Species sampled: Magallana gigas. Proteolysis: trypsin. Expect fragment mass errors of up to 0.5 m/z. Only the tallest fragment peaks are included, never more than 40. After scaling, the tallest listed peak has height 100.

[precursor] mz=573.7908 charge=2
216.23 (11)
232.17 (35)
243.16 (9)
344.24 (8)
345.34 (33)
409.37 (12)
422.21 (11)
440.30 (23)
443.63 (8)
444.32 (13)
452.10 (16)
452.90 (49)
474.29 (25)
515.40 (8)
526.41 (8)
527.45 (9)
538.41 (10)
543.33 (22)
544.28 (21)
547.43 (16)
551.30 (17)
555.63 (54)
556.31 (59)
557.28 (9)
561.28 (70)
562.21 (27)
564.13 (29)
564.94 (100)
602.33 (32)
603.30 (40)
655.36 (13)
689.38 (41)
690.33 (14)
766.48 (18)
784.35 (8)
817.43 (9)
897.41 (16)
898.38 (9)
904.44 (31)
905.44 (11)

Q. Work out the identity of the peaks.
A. 232.17 is y2 +GR; 474.29 is y4 +EL; 561.28 is y5 +S; 689.38 is y6 +Q; 817.43 is y7 +Q; 409.37 is y7++; 904.44 is y8 +S; 452.90 is y8++; 243.16 is b2 +EL; 543.33 is y5-H2O; 443.63 is y8-H2O++; 440.30 is b4-H2O; 655.36 is b6-H2O; 784.35 is b7-H2O; 897.41 is b8-H2O; 345.34 is y3 or y6++; 564.94 is p-H2O++; 562.21 is y5 iso1; 690.33 is y6 iso1; 905.44 is y8 iso1

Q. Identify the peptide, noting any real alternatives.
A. ELSQQSELGR (prob. 0.99)

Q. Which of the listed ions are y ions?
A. y2, y4, y5, y6, y7 and y8.

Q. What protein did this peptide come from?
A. Phosphatidylinositol-3-phosphatase SAC1 (CGI_10020097, K1QAG7), residues 174 to 183; number of other genes with the same peptide: 2.